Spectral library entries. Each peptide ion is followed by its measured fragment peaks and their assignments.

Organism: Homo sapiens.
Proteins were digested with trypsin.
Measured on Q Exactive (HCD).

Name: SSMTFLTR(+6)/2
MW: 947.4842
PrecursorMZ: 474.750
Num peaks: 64
101.07 57
102.06 205
104.05 804 imm. M
110.07 487
120.08 289 imm. F
129.07 129
129.10 293
130.09 94
136.08 713
137.10 58
137.12 126
143.08 127
147.08 396 a2
147.11 135
160.08 81
167.02 115
169.02 54
169.13 74
175.07 226 b2
181.14 288 y1
187.14 71 int. LT-CO
191.08 91
192.10 78
193.10 90
199.11 70
201.12 58
205.10 111 int. MT-CO
213.16 60
215.14 73 int. LT
221.13 91
223.16 161
226.12 57
233.10 86 int. MT
237.12 75
244.13 52
251.15 325
261.16 227
265.16 110 y2-NH3
282.19 184 y2
283.15 52
288.10 98 b3-H2O
326.24 86
346.23 58
364.23 79
385.27 80
389.15 56
395.27 270 y3
402.24 173
463.30 162
515.32 57
542.34 604 y4
548.39 76
576.39 151
585.32 54
642.38 57
643.39 999 y5
672.46 69
685.41 116
699.47 130
756.41 63 y6-H2O
774.43 486 y6
786.46 88
812.55 91
861.46 87 y7
Est. probability: 99%

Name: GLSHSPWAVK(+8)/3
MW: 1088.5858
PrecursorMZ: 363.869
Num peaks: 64
110.07 258 imm. H
115.09 68
120.08 136
129.10 31
130.07 110
136.08 69
137.10 254
137.12 218 y1-H2O
143.11 32
143.12 999 a2
152.08 29
155.13 345 y1
159.09 155 imm. W
166.06 46
167.09 76
169.13 145
171.11 136 b2
175.12 41
179.09 53
181.14 55
183.15 44
185.17 118
195.09 97
197.10 90 int. SH-CO
207.09 34 int. SH-H2O
208.07 75
217.14 90
225.10 513 int. SH
233.16 45
239.11 99
245.13 30
252.18 33
254.20 130 y2
258.12 60 int. WA
284.14 59 int. PW
294.12 36 int. SHS-H2O
312.13 128 int. SHS
325.23 156 y3
355.18 85 int. PWA
369.22 51
371.17 48 int. SPW
381.19 31
385.26 34
407.73 33 y7-H2O++
416.73 66 y7++
424.24 40
442.21 78 int. SPWA
451.24 79 y8-H2O++
460.25 157 y8++
482.24 33 b5
482.31 76
511.31 46 y4
525.29 63
555.34 32
608.36 116 y5
613.35 44
648.28 50
666.30 59
677.38 34 y6-H2O
681.43 48
695.40 219 y6
735.43 83
736.43 168
765.37 29 b7
Est. probability: 99%

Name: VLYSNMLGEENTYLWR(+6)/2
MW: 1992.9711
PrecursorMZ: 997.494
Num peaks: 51
120.08 132
130.40 51
136.08 376 imm. Y
139.69 38
159.09 42 imm. W
164.11 55 y1-NH3
167.02 45
169.10 53
181.14 233 y1
182.33 40
185.17 263 a2
202.08 81 int. SN
213.16 301 b2
214.12 45
221.13 47
225.12 73
235.49 47
243.13 66
331.20 65
333.12 73 int. SNM
347.13 53 int. YSN-H2O
365.15 92 int. YSN
367.22 169 y2
376.22 59 b3
400.39 40
436.21 47
446.20 72 int. SNML
480.30 152 y3
496.19 58 int. YSNM
559.28 52 b5-H2O
560.27 57 b5-NH3
643.36 54 y4
708.33 69 b6
744.41 56 y5
804.38 59 b7-NH3
811.38 52
858.45 147 y6
868.47 47
889.71 47
976.55 62
987.50 239 y7
988.49 95 precursor-H2O++
1116.53 103 y8
1172.53 60
1173.56 999 y9
1286.65 513 y10
1417.68 185 y11
1418.65 124
1531.70 156
1532.72 78
1618.74 226 y13
Est. probability: 99%